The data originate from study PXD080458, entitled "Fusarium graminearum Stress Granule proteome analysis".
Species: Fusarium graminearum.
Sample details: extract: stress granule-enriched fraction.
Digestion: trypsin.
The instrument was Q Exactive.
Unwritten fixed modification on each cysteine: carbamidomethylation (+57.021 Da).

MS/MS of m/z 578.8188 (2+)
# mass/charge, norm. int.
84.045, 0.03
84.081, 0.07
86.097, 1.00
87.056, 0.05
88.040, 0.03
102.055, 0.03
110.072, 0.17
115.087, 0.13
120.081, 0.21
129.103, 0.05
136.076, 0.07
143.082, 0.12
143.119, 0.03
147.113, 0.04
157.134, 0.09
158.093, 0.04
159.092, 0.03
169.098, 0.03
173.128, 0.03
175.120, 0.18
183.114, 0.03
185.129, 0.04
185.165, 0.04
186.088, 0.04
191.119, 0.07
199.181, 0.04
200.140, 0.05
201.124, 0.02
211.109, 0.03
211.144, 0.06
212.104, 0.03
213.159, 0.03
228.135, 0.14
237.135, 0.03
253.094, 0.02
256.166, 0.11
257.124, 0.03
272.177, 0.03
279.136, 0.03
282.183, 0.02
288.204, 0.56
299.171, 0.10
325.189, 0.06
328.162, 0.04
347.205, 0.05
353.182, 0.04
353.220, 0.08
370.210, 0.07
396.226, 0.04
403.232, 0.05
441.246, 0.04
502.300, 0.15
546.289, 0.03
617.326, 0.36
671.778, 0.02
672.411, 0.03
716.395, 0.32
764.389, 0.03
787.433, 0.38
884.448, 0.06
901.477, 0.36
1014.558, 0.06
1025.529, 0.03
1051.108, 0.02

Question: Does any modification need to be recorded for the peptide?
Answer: No, there is none to report.

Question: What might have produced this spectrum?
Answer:
#1 AALNAVDVDLR	0.99

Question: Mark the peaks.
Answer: 86.097 = immonium L/I, 288.204 = y2, 787.433 = y7, 901.477 = y8, 617.326 = y5, 716.395 = y6, 175.120 = y1, 502.300 = y4, 228.135 = int LN, 115.087 = a2, 143.082 = b2, 256.166 = b3, 299.171 = int ALN, 157.134 = int AL-CO, 370.210 = b4, 884.448 = y8-NH3, 1014.558 = y9, 403.232 = y3, 87.056 = immonium N, 200.140 = int LN-CO, 353.182 = b4-NH3, 186.088 = int NA, 441.246 = b5, 158.093 = y1-NH3, 185.129 = int AL, 88.040 = immonium D

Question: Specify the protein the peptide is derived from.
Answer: Actin-related protein 4 (ARP4, Q4IPI4, Gibberella zeae), residues 374 to 384.

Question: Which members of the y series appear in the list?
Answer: y1, y2, y3, y4, y5, y6, y7, y8 and y9.